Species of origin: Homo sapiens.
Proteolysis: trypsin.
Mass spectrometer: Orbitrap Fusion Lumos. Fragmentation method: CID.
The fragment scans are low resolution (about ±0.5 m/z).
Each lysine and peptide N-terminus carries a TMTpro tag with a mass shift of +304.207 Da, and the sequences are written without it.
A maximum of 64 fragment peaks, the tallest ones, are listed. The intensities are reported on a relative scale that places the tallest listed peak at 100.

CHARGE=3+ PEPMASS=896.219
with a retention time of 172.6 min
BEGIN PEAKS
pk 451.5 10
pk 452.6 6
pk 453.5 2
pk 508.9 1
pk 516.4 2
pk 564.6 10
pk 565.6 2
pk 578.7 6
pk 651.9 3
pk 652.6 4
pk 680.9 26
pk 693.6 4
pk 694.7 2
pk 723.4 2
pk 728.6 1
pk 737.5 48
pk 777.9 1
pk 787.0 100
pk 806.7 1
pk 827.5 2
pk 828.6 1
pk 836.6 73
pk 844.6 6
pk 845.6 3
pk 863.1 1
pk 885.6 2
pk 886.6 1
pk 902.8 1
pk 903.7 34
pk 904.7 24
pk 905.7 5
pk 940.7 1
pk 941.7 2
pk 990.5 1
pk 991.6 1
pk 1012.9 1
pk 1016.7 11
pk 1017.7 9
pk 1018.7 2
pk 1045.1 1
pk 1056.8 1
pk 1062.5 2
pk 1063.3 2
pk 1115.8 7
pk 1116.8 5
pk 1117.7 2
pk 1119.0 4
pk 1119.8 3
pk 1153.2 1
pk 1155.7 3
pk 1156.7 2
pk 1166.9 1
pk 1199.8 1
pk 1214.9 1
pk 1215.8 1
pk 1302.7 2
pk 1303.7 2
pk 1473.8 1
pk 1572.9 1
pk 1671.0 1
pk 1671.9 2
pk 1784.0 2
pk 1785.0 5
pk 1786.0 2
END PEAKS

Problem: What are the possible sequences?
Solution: {"QALNLPDVFGLVVLPLELK": 0.99}

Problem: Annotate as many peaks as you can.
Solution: y1 = 451.5, y2 = 564.6, y2 13C = 565.6, b9++ = 651.9, y3 = 693.6, y3 13C = 694.7, b5 = 844.6, b5 13C = 845.6, y5-H2O = 885.6, y5-H2O 13C = 886.6, y5 = 903.7, y5 13C = 904.7, y6 = 1016.7, y6 13C = 1017.7, b17++ = 1062.5, y7 = 1115.8, y7 13C = 1116.8, b8 = 1155.7, b8 13C = 1156.7, b14 = 1784.0

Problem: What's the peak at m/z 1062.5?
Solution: It is b17++ at m/z 1062.5: the first 17 residues (QALNLPDVFGLVVLPLE), charge 2+.

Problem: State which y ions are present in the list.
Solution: y1, y2, y3, y5, y6 and y7.

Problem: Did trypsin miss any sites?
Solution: None present.